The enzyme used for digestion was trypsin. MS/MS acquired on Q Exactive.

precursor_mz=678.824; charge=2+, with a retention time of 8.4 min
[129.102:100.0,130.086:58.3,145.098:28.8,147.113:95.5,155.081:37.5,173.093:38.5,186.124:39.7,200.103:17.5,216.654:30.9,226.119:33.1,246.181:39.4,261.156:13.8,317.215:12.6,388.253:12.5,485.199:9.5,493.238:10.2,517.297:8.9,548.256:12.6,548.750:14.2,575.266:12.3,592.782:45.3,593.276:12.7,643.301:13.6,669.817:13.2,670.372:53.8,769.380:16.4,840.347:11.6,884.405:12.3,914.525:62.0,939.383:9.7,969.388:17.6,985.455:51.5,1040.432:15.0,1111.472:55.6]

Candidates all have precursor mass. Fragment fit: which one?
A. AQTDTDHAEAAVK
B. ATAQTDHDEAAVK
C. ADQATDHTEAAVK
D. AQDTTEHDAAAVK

B, namely ATAQTDHDEAAVK. In terms of matched b and y ions, the counts are 12 for A, 17 for B, 11 for C and 10 for D.

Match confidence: near certain, 99%
Explained peaks: 147.113 y1, 246.181 y2, 317.215 y3, 388.253 y4, 517.297 y5, 769.380 y7, 884.405 y8, 985.455 y9, 493.238 y9++, 592.782 y11++, 643.301 y12++, 173.093 b2, 840.347 b8, 969.388 b9, 485.199 b9++, 1040.432 b10, 1111.472 b11, 129.102 y1-H2O, 130.086 y1-NH3, 548.256 y10-H2O++, 548.750 y10-NH3++, 155.081 b2-H2O, 226.119 b3-H2O, 145.098 a2, 669.817 parent-H2O++, 200.103 int AQ